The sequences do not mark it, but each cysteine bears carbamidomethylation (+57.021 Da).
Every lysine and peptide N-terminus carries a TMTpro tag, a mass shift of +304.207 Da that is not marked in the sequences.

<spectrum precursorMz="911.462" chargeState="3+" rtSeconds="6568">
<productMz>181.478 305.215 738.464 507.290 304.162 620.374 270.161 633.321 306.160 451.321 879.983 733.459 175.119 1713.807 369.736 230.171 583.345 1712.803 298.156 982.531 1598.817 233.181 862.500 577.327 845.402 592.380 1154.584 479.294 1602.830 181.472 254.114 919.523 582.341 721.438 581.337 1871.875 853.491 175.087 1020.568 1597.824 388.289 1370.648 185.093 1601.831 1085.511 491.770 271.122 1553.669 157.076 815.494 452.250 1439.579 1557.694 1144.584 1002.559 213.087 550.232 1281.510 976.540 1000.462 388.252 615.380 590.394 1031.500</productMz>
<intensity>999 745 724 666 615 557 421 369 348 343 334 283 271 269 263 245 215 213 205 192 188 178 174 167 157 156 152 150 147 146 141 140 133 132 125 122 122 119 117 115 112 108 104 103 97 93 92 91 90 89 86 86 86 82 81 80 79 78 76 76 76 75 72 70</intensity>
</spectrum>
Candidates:
1) W[+15.9949]LLEGTPSSASEGDEDMRK	90%
Mods: oxidation on W1; Bond coverage: 12 of 18; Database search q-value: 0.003; From protein: Paralemmin-1 (Palm, Q9Z0P4); Neutral mass: 2731.364 Da
Peaks accounted for: 451.321 y1, 738.464 y3, 369.736 y3++, 853.491 y4, 982.531 y5, 491.770 y5++, 1154.584 y7, 1370.648 y9, 1712.803 y13, 1000.462 y16++, 507.290 b1, 620.374 b2, 733.459 b3, 862.500 b4, 919.523 b5, 1020.568 b6, 590.394 y2-NH3, 721.438 y3-NH3, 1002.559 b6-H2O, 479.294 a1, 592.380 a2, 305.215 tag ion, 1713.807 y13 M+1

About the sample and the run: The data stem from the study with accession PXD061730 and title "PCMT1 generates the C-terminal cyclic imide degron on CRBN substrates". The study's record names Homo sapiens and Mus musculus. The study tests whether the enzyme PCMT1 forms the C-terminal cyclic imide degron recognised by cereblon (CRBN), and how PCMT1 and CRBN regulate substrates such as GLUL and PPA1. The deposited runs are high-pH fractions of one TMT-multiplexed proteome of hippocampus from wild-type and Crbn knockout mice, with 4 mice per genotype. Proteins were proteolysed with trypsin. Spectra were recorded on Orbitrap Eclipse using HCD fragmentation.